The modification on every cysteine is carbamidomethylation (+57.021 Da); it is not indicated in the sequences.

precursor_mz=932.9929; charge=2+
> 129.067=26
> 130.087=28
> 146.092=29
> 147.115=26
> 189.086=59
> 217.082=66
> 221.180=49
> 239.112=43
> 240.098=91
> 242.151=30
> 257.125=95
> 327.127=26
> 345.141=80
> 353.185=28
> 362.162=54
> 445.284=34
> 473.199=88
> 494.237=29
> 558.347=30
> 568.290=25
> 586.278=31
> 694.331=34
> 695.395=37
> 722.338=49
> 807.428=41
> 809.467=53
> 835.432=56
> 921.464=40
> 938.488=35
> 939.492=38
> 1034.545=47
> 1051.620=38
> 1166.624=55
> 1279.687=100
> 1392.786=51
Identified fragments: {"y1": 147.12, "y4": 445.28, "y7": 809.47, "y8": 938.49, "y10": 1166.62, "y11": 1279.69, "y12": 1392.79, "b2": 217.08, "b3": 345.14, "b4": 473.20, "b5": 586.28, "y1-NH3": 130.09, "y8-NH3": 921.46, "y9-NH3": 1034.55, "b3-H2O": 327.13, "a2": 189.09, "QI internal": 242.15, "QQ internal": 257.13, "IENH internal": 494.24, "y8 iso1": 939.49}
Hits: {"SEQQILDIENHIQAVK": "near certain"}
Precursor error: +1.2 ppm; Neutral mass: 1863.971 Da; Order not fixed by the main ion series: S1-E2, D7-I8, N10-I12, Q13-V15

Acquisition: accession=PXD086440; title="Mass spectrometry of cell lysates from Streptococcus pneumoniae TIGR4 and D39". The study's record names Streptococcus pneumoniae TIGR4 and Streptococcus pneumoniae D39. Experimental condition: strain: D39; genotype: wild type; material: cell lysate; extract: size-exclusion fractions 4-5, >10 kDa, SDS-PAGE band. The enzyme used for digestion was trypsin. Data acquired on Q Exactive HF.